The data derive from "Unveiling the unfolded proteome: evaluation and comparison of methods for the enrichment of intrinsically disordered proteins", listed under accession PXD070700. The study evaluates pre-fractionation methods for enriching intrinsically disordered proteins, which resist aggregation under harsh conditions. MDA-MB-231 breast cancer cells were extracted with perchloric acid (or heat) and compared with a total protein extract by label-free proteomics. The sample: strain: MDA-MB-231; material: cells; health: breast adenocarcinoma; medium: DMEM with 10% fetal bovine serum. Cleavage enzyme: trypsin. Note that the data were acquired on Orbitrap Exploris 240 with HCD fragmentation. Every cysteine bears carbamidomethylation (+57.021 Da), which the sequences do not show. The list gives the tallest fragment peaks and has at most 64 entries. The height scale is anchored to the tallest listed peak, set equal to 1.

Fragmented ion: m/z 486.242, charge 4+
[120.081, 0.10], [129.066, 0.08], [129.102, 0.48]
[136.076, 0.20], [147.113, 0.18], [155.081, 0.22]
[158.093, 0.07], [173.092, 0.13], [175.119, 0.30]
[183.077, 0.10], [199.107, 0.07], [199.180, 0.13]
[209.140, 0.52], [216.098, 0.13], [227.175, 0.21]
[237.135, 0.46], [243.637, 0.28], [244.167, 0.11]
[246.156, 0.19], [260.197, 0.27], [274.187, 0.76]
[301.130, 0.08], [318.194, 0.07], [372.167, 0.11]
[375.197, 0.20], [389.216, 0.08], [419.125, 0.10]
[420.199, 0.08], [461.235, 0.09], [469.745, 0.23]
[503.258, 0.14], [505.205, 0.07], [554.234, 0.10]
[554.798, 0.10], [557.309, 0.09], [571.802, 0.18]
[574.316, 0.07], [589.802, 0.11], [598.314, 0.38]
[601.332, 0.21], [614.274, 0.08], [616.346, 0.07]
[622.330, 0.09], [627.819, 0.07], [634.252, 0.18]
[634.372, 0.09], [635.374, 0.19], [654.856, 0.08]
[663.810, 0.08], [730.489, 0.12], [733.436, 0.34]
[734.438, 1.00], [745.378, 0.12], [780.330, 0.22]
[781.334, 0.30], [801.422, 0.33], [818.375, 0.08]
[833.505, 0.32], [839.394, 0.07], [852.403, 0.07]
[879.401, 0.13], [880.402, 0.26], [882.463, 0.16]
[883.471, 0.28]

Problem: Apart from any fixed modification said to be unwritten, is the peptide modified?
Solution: No modifications to list.

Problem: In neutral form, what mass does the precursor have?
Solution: 1940.939 Da = 4 × (m/z − 1.00728).

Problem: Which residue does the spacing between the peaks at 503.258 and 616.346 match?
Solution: A difference of 113.088 is observed; it matches leucine or isoleucine (L/I), residue mass 113.084.

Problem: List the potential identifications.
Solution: SKCEELSGLHGQLQEAR
Reliability: confident
Close rivals: -

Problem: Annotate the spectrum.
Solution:
158.093 y1-NH3
175.119 y1
199.107 b2-NH3
246.156 y2
375.197 y3
419.125 internal-CEE
461.235 y8-NH3 2+
469.745 y8 2+
503.258 y4
505.205 b4
554.798 y10 2+
589.802 y11-NH3 2+
598.314 y11 2+
616.346 y5
634.252 b5
654.856 y12 2+
663.810 b12 2+
801.422 y7

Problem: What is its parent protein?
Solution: Ribosome-binding protein 1 (RRBP1, Q9P2E9), residues 931 to 947.

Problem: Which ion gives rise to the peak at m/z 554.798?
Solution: The ion at m/z 554.798 is y10 2+, corresponding to the last 10 residues (GLHGQLQEAR), charge 2+.

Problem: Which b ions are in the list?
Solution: b4, b5 and b12.